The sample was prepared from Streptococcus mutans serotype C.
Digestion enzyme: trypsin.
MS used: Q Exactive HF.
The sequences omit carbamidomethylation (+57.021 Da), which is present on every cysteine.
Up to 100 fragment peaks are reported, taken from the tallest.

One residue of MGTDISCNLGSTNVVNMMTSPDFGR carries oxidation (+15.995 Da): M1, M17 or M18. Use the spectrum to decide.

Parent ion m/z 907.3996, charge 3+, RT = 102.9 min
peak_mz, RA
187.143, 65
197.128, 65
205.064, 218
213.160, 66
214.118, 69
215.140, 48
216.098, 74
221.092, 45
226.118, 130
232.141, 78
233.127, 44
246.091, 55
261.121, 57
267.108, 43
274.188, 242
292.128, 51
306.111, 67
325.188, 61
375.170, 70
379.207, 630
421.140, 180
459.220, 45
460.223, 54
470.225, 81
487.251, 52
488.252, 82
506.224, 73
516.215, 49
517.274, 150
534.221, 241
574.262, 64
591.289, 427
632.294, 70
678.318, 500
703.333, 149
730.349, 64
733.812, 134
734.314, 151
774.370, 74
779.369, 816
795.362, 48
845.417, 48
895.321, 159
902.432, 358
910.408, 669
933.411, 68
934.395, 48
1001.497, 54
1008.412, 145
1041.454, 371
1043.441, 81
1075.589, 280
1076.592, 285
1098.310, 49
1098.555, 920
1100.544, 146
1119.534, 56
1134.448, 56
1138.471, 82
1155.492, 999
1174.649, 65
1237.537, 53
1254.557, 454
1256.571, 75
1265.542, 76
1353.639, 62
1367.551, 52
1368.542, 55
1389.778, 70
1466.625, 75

With the modification at M1, the peptide reads M(ox)GTDISCNLGSTNVVNMMTSPDFGR. Ion(s) y9 at 1041.454, y10 at 1155.492 and y11 at 1254.557: match for M1, no match for M17. Agreement with y8 at 910.408, y10 at 1155.492 and y11 at 1254.557 is found for M1 but not for M18.

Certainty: secure, 99%
Explained peaks: b2 (205.064), int NV (214.118), int TN (216.098), y2 (232.141), int NM (246.091), b3 (306.111), y3 (379.207), b4 (421.140), b5-CH4SO (470.225), a5 (506.224), b5-H2O (516.215), b5 (534.221), y5-NH3 (574.262), y5 (591.289), y6 (678.318), y7 (779.369), b8 (895.321), y8 (910.408), b9 (1008.412), y9 (1041.454), b11-H2O (1134.448), y10-NH3 (1138.471), y10 (1155.492), y11-NH3 (1237.537), y11 (1254.557), y12 (1353.639), b13 (1367.551), b14 (1466.625)